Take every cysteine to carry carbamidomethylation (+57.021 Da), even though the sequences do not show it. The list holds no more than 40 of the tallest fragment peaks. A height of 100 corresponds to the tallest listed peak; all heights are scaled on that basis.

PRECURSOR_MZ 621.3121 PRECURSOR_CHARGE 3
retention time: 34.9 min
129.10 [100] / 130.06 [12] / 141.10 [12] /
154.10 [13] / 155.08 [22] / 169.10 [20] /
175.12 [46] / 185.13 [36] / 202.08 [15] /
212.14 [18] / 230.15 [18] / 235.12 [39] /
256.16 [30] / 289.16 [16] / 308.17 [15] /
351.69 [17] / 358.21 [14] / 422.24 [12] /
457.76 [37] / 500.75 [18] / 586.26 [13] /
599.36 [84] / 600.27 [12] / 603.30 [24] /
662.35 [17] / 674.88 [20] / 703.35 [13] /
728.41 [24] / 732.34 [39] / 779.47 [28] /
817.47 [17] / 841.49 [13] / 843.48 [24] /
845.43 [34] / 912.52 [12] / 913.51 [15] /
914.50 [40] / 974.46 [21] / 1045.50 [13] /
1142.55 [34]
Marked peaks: y1 +R 175.12, y2 +N 289.16, y4 +QW 603.30, y5 +E 732.34, y6 +L 845.43, y7 +E 974.46, y8 +A 1045.50, y9 +P 1142.55, y4-NH3 586.26, b6-H2O 2+ 308.17, b7-NH3 703.35, b7-H2O 2+ 351.69, b10-NH3 2+ 500.75
Proposed sequence: QAAKPHSPAELEQWNR [very strong, 99%]
Modified residues: none | Formula: C81H124N26O25 | Mass error: -4.6 ppm | Share of listed intensity explained: 30% | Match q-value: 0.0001 | Protein's organism: Nitrospira moscoviensis | Measured neutral mass: 1860.914 Da | Order not shown by the fragments: Q1-S7, Q13-W14
Probable co-eluting peptide: TKQPGPPELAIEPAAGKR, charge 3, m/z 620.68; its peaks: b2 230.15, b3 358.21, y6 599.36, y7 728.41, y8 841.49

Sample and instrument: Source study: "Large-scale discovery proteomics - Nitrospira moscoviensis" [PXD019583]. Sample organism: Nitrospira moscoviensis. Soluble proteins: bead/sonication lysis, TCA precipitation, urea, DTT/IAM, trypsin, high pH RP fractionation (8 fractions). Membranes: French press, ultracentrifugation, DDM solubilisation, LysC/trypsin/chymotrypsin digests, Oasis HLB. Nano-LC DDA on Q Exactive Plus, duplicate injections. Sample details: run type: fraction series; strain: M-1; genome: NZ_CP011801.1; material: cells; medium: NOB mineral salts medium with nitrite; setting: membrane bioreactor, steady state; extract: soluble protein fraction, high pH reversed-phase fractionated; fraction: high pH fraction 4. Digestion of the proteins employed trypsin.